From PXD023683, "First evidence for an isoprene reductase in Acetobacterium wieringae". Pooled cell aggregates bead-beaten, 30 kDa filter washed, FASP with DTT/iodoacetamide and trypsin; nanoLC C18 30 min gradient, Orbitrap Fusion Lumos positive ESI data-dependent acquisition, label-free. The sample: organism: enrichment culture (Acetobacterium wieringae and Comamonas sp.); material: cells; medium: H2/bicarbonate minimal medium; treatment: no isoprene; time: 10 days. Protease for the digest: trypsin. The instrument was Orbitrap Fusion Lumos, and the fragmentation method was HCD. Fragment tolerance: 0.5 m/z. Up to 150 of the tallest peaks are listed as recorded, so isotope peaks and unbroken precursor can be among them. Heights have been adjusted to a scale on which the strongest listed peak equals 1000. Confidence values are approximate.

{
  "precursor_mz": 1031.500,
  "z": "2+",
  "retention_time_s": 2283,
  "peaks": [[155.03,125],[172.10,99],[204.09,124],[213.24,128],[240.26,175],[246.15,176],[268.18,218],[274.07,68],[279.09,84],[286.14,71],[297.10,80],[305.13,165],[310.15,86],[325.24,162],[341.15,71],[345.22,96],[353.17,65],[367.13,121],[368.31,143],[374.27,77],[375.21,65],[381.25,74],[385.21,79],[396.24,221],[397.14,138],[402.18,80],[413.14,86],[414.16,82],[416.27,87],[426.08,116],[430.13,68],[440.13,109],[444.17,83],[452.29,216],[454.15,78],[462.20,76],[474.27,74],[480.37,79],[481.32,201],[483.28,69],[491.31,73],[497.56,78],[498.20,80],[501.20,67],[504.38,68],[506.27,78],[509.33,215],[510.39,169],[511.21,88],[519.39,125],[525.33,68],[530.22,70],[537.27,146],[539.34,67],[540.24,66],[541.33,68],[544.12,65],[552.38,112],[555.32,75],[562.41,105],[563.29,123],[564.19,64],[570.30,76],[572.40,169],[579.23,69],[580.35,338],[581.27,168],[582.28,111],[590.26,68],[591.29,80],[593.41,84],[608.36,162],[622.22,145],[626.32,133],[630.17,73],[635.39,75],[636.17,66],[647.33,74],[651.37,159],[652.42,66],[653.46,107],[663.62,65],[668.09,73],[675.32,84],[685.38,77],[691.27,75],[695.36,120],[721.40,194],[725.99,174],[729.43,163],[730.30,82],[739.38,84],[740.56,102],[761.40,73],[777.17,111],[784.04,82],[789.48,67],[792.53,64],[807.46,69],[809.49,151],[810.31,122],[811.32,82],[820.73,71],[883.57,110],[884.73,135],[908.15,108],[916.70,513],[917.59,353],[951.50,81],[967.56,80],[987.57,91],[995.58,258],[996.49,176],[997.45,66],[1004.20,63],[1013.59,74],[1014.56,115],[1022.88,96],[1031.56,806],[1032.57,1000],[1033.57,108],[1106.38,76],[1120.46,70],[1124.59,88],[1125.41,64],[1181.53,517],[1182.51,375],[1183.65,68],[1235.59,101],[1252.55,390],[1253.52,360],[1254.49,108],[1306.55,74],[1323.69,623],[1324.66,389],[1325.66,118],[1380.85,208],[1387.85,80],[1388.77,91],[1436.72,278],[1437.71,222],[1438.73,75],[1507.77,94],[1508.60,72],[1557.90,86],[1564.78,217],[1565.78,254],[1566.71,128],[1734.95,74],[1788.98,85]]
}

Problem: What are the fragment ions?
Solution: 204.09 is y2 +GK, 305.13 is y3 +T, 452.29 is y4 +F, 580.35 is y5 +Q, 695.36 is y6 +D, 809.49 is y7 +N, 995.58 is y8 +W, 1124.59 is y9 +E, 1181.53 is y10 +G, 591.29 is y10 2+, 1252.55 is y11 +A, 1323.69 is y12 +A, 1436.72 is y13 +L, 1507.77 is y14 +A, 1564.78 is y15 +G, 1734.95 is y17 +GL, 916.70 is y18 2+ +P, 385.21 is b4, 498.20 is b5 +L, 555.32 is b6 +G, 626.32 is b7 +A, 739.38 is b8 +L, 563.29 is y5-NH3, 310.15 is b3-H2O, 367.13 is b4-H2O, 480.37 is b5-H2O, 537.27 is b6-H2O, 608.36 is b7-H2O, 721.40 is b8-H2O, 792.53 is b9-H2O, 1235.59 is y11-NH3 or b13-H2O, 581.27 is y5 isotope, 996.49 is y8 isotope, 1125.41 is y9 isotope, 1182.51 is y10 isotope, 1253.52 is y11 isotope, 1324.66 is y12 isotope, 1437.71 is y13 isotope, 1508.60 is y14 isotope, 1565.78 is y15 isotope

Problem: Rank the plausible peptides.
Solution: ETPGLGALAAGEWNDQFTGK
Confidence in the match: 0.99
Other contenders: -

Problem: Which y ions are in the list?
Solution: y2, y3, y4, y5, y6, y7, y8, y9, y10, y11, y12, y13, y14, y15, y17 and y18.

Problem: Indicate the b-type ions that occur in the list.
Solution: b4, b5, b6, b7 and b8.